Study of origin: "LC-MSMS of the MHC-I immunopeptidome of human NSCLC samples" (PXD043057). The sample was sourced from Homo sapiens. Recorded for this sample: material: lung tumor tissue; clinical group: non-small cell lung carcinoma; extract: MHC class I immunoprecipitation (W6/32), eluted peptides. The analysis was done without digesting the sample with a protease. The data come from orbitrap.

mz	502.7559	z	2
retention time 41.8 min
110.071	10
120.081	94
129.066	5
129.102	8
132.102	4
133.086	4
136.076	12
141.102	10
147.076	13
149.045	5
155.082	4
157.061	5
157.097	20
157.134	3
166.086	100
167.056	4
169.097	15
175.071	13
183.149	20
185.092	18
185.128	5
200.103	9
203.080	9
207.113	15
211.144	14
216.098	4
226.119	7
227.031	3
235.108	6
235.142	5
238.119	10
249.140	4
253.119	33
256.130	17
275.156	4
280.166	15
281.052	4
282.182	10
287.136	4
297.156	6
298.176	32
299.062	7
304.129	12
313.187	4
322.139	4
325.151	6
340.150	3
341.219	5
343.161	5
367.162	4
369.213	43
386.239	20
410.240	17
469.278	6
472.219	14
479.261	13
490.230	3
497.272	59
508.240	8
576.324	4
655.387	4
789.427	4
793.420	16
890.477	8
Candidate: SPIAQPASSF
Reliability: 0.99
Runners-up: n/a
Modified residues: none
Molecular formula: C45H69N11O15
Intensity explained: 76%
Backbone bonds with an ion: 7 of 9
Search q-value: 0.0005
Species: Homo sapiens
Order not fixed by the main ion series: S1-P2, P6-A7
Labelled peaks: 120.081 Imm-F | 141.102 int(PA-CO) | 147.076 int(SS-CO) | 157.061 int(SS-H2O) | 157.097 a2 | 157.134 int(IA-CO) | 166.086 y1 | 169.097 int(PA) | 175.071 int(SS) | 183.149 int(PI-CO) | 185.092 b2 | 185.128 int(IA) | 200.103 int(AQ) | 211.144 int(PI) | 226.119 int(QP) | 235.108 y2-H2O | 238.119 int(PAS-H2O) | 253.119 y2 | 256.130 int(PAS) | 280.166 b3-H2O | 282.182 int(PIA) | 297.156 int(AQP) | 298.176 b3 | 313.187 int(IAQ) | 322.139 y3-H2O | 340.150 y3 | 341.219 a4 | 343.161 int(PASS) | 369.213 b4 | 410.240 int(PIAQ) | 469.278 a5 | 479.261 b5-H2O | 490.230 y5-H2O | 497.272 b5 | 508.240 y5